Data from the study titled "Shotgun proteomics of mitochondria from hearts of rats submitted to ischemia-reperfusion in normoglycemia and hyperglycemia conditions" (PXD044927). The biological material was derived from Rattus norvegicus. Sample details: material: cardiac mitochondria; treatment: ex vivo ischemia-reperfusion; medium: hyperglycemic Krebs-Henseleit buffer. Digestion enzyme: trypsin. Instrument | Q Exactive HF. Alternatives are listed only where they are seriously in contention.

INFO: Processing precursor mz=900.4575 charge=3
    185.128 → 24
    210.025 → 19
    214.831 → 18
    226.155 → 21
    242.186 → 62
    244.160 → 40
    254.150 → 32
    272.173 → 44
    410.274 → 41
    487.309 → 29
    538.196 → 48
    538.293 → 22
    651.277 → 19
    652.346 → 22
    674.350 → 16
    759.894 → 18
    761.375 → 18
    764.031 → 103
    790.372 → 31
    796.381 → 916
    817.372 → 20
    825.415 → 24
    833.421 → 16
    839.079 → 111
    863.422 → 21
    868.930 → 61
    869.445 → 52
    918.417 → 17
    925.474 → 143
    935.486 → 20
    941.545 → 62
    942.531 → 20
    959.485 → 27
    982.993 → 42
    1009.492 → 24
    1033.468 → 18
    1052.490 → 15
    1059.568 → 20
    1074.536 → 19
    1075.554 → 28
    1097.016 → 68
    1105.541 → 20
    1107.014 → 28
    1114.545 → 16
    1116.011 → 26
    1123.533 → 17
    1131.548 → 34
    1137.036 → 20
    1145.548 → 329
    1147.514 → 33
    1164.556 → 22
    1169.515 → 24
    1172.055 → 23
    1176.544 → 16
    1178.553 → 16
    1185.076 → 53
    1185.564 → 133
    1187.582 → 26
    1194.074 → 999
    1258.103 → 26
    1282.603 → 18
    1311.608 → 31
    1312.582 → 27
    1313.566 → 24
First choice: ALKPPC[Nethylmaleimide]DLSMQSVEVTGTTEGVRR
Probability: 0.99
Modifications: N-ethylmaleimide on C6
Chemical formula: C113H191N33O39S2
Calculated mass: 2698.3418 Da
Share of listed intensity explained: 78%
Cleavages seen: 13 of 23
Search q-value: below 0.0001
From protein: Long-chain-fatty-acid--CoA ligase 1 (Acsl1, P18163)
Organism: Rattus norvegicus
Neutral mass: 2698.351 Da
Residues the ladder does not order: A1-L2, Q11-S12, V13-E14, V15-E20, G21-V22
Fragment matches: 185.128: b2, 226.155: internal KP, 242.186: internal LK, 244.160: y4++, 410.274: b4, 487.309: y4, 538.196: internal PPC[Nethylmaleimide]D, 538.293: y10++, 651.277: internal PPC[Nethylmaleimide]DL, 652.346: y12++, 759.894: y14++, 796.381: y21+++, 825.415: y15++, 839.079: y22+++, 868.930: y16++, 925.474: y17++, 959.485: y9-NH3, 982.993: y18++, 1097.016: y19++, 1107.014: b20++, 1137.036: y20-NH3++, 1145.548: y20++, 1164.556: b10-NH3, 1176.544: b22-NH3++, 1185.076: b22++, 1185.564: y21-NH3++, 1187.582: y11-NH3, 1194.074: y21++, 1258.103: y22++